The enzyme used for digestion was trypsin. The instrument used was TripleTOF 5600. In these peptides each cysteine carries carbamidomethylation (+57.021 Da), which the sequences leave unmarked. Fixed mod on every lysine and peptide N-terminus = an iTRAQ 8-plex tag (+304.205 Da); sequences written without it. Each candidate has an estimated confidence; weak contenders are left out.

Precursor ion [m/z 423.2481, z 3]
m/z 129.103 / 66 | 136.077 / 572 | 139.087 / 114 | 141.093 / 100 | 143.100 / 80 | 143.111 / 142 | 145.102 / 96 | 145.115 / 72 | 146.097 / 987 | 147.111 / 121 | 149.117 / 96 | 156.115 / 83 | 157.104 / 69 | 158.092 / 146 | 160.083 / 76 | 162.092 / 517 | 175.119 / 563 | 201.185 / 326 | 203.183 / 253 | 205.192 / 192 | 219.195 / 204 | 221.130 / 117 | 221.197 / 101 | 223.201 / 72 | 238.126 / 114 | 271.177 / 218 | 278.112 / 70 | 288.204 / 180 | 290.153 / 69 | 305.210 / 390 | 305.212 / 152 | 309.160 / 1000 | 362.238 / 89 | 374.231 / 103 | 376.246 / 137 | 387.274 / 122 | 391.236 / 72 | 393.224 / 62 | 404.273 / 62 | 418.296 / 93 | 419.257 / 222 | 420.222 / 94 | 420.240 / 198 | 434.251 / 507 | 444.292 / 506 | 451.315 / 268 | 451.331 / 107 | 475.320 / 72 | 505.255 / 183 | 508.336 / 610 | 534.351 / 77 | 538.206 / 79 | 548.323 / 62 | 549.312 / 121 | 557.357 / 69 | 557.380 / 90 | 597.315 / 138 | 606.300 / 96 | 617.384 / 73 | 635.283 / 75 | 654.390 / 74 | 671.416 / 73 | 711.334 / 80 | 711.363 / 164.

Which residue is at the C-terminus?
It is arginine (R).

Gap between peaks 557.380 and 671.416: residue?
Measured gap 114.036 versus residue mass 114.043: a match to asparagine (N).

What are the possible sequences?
{"EYNIGVLR": "99%"}

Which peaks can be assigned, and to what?
  136.08 immonium Y
  158.09 y1-NH3
  175.12 y1
  271.18 y2-NH3
  288.20 y2
  305.21 whole tag
  387.27 y3
  434.25 b1
  444.29 y4
  557.38 y5
  597.32 b2
  654.39 y6-NH3
  671.42 y6
  711.36 b3

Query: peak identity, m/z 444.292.
m/z 444.292 is identified as y4, representing the last 4 residues (GVLR), charge 1+.

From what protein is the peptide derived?
ubiquitinyl hydrolase 1 (USP9X, A0ABI7VT63), residues 1643 to 1650.

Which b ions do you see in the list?
b1, b2 and b3.